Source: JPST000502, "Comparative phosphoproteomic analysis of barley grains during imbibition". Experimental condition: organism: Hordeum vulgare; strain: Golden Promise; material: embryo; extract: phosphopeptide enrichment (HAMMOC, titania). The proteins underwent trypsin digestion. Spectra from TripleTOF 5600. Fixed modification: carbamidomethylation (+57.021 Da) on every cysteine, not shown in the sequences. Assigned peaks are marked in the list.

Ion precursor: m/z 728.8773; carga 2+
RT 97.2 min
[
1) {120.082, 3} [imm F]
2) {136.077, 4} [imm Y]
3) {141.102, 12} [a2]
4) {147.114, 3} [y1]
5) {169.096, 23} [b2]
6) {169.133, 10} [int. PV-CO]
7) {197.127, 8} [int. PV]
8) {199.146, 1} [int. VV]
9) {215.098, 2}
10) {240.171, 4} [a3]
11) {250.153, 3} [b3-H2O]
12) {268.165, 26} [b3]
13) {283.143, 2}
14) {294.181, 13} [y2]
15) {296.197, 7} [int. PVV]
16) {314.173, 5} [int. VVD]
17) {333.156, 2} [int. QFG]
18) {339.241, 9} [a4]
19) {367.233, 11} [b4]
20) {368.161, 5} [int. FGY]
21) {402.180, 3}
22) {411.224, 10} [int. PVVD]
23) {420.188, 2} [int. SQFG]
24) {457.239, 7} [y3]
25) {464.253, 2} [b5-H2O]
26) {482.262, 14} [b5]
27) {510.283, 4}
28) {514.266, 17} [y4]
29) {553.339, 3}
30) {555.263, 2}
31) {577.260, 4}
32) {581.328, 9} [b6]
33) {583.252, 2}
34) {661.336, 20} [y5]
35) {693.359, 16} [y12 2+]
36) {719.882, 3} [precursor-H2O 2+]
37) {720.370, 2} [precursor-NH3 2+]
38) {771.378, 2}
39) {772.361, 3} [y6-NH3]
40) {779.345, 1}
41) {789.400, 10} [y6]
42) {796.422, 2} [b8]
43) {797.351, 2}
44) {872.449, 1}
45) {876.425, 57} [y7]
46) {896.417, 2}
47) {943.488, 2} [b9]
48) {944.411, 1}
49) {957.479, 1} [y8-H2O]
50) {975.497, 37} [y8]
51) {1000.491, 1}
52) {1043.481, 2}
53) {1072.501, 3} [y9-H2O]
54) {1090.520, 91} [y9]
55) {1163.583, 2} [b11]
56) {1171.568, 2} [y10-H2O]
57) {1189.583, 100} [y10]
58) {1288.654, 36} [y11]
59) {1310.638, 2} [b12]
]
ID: APVVDVSQFGYFK
Assignment confidence: almost certain
Alternative assignments: n/a
PTMs: none
Formula: C70H101N15O19
Monoisotopic mass: 1455.7398 Da
Precursor error: +0.2 ppm
Matched intensity: 95%
Bonds covered: 12 of 12
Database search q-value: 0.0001
Precursor neutral mass: 1455.740 Da